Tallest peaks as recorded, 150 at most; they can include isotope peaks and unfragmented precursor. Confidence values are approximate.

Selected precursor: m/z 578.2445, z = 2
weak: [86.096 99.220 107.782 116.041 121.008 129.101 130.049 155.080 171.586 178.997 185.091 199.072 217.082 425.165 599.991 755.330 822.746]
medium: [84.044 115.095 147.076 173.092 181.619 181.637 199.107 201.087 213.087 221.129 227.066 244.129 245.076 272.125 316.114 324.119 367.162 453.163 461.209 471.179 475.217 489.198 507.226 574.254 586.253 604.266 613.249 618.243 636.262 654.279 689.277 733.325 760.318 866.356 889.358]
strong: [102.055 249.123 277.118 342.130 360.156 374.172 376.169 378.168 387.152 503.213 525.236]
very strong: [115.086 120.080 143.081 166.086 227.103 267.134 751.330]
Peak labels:
mz,ion
166.086,y1 +F
267.134,y2 +T
143.081,b2 +AA
272.125,b3 +E
387.152,b4 +D
613.249,b6 +PE
760.318,b7 +F
889.358,b8 +E
249.123,y2-18
378.168,y3-18
525.236,y4-18
654.279,y5-18
751.330,y6-18
866.356,y7-18
115.086,a2
244.129,a3
173.092,internal AE-28
185.091,internal DP-28
199.107,internal PE-28
201.087,internal AE
213.087,internal DP
217.082,internal ED-28
227.066,internal ED-18
227.103,internal PE
245.076,internal ED
277.118,internal EF
316.114,internal AED
324.119,internal EDP-18
342.130,internal EDP
374.172,internal PEF
489.198,internal DPEF
503.213,internal PEFE
604.266,internal PEFET
84.044,E-18 immonium
102.055,E immonium
120.080,F immonium
Proposed sequence: AAEDPEFETF
Estimated confidence: firm
Modified residues: none; Monoisotopic mass: 1154.4768 Da; Share of listed intensity explained: 80%; Cleavages seen: 7 of 9; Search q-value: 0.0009; Taxon: Arabidopsis thaliana; Specificity: one end was not made by the enzyme; Stretches of unproven order: P5-E6

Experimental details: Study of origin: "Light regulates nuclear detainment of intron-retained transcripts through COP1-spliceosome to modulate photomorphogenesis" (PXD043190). The biological source of the sample is Arabidopsis thaliana. Sample details: genotype: DCS2 overexpression (YFP tag); treatment: immunoprecipitation bait DCS2 (YFP tag). Proteolysis: trypsin. Mass spectrometer Orbitrap Fusion, fragmentation HCD.